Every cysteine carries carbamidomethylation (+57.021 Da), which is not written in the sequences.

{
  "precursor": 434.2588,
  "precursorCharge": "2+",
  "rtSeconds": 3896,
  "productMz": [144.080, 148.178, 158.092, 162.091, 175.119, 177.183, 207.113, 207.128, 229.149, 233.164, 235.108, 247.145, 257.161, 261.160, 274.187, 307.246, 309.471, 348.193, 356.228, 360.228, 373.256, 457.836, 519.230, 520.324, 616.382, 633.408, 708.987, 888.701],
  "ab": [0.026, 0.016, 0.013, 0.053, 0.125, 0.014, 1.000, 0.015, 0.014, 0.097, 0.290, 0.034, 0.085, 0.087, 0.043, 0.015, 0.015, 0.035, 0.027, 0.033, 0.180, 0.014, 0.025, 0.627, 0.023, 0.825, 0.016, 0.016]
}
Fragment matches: 175.119 y1 +R; 274.187 y2 +V; 373.256 y3 +V; 520.324 y4 +F; 633.408 y5 +L; 235.108 b2 +SF; 348.193 b3 +L; 158.092 y1-17; 257.161 y2-17; 356.228 y3-17; 616.382 y5-17; 207.113 a2; 233.164 internal-FL-28; 247.145 internal-FV; 261.160 internal-FL; 360.228 internal-LFV
Possible identities:
1) SFLFVVR, probability 0.99
Calculated mass: 866.5014 Da | Error: +1.9 ppm | Matched intensity: 94% | Bonds covered: 5 of 6 | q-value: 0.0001 | Source protein: Plasminogen activator inhibitor 1 (Serpine1, P22777) | Residues: 380-386 | Species: Mus musculus | Neutral mass: 866.503 Da | Residues whose order the peaks leave open: S1-F2

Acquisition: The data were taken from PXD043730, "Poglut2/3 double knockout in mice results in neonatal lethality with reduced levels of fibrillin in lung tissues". Sampled organism(s): Mus musculus. The proteins had been digested by trypsin. Spectra were acquired by HCD fragmentation; the instrument was Q Exactive.